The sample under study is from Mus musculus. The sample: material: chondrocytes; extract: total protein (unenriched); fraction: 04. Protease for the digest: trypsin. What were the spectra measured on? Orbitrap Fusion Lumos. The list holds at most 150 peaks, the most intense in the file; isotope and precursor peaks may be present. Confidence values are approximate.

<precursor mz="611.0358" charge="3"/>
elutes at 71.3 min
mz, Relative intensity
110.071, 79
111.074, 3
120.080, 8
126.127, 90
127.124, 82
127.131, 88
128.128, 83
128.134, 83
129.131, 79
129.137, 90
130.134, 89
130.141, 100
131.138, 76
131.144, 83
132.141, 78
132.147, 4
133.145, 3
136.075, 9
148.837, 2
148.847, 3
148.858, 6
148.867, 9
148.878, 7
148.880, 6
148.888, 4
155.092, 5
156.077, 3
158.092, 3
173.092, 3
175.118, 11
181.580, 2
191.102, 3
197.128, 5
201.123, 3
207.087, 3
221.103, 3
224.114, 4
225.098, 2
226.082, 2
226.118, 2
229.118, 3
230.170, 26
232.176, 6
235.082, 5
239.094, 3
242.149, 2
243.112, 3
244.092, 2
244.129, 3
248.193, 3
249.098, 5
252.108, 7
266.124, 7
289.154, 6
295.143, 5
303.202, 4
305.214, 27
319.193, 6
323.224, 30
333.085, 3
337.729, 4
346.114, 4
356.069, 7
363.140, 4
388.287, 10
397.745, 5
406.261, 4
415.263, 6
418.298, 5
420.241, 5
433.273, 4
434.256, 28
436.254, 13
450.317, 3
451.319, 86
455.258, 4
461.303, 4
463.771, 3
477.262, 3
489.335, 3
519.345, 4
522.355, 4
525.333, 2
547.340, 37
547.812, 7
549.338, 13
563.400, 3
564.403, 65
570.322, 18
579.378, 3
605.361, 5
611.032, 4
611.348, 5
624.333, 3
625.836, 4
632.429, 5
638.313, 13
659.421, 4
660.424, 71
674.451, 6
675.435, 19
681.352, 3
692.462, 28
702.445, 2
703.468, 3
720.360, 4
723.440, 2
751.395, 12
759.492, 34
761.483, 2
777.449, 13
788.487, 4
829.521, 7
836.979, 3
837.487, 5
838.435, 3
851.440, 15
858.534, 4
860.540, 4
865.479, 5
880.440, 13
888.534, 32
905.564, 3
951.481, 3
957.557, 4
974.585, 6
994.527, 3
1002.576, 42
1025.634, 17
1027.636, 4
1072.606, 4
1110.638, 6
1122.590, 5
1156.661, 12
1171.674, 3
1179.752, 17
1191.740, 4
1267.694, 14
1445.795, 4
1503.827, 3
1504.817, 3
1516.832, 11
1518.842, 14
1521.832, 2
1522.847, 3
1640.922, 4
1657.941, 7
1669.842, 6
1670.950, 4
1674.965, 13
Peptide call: [TMTpro]-ELLVENHQLK[TMTpro], 0.99
Calculated mass: 1830.0860 Da
Precursor mass error: -0.2 ppm
Backbone bonds with an ion: 9 of 9
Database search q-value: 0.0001
Taxon: Mus musculus
Observed mass: 1830.086 Da
Order not fixed by the main ion series: none
Labelled peaks:
130.141 reporter ion
126.127 reporter ion
129.137 reporter ion
130.134 reporter ion
127.131 reporter ion
451.319 y(1)
128.128 reporter ion
128.134 reporter ion
131.144 reporter ion
127.124 reporter ion
129.131 reporter ion
110.071 Imm-H
132.141 reporter ion
131.138 reporter ion
660.424 b(3)
564.403 y(2)
1002.576 b(6)
547.340 b(2)
759.492 b(4)
888.534 b(5)
434.256 b(1)
692.462 y(3)
305.214 intact tag
675.435 y(3)-17
570.322 b(7)(2+)
1267.694 b(8)
266.124 int HQ
252.108 int NH
829.521 y(4)
674.451 y(3)-18
415.263 y(4)(2+)
974.585 a(6)
632.429 a(3)
605.361 precursor-17(3+)
1072.606 y(6)
406.261 a(1)
224.114 int NH-28
611.032 precursor(3+)
860.540 a(5)
519.345 a(2)
625.836 b(8)-17(2+)
132.147 reporter ion
229.118 int VE
463.771 y(5)-17(2+)
1171.674 y(7)
111.074 Imm-H iso1
133.145 reporter ion
201.123 int VE-28
244.092 int EN
242.149 int QL
226.082 int EN-18